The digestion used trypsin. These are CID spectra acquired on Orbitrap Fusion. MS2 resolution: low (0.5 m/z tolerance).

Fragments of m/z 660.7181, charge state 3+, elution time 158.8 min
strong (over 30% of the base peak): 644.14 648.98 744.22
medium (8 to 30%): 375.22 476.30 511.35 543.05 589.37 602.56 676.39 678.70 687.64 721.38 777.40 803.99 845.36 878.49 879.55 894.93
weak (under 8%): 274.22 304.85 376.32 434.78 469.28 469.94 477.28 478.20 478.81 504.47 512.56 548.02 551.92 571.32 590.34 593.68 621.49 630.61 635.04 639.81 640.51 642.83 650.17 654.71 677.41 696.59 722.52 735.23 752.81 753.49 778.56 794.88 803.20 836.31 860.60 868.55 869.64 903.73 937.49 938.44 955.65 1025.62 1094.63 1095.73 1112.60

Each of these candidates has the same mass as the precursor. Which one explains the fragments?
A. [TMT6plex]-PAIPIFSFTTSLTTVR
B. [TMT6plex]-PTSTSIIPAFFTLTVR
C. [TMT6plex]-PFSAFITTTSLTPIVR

Which one? A, [TMT6plex]-PAIPIFSFTTSLTTVR.

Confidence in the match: almost certain
Ions assigned: 274.22: y_2+; 375.22: y_3+; 376.32: y_3+ isotope; 476.30: y_4+; 477.28: y_4+ isotope; 511.35: b_3+; 543.05: b_8-H2O++; 551.92: b_8++; 589.37: y_5+; 602.56: b_9++; 644.14: b_10-H2O++; 676.39: y_6+; 677.41: y_6+ isotope; 721.38: b_5+; 722.52: b_5+ isotope; 744.22: b_12-H2O++; 777.40: y_7+; 778.56: y_7+ isotope; 868.55: b_6+; 878.49: y_8+; 879.55: y_8+ isotope; 955.65: b_7+; 1025.62: y_9+; 1112.60: y_10+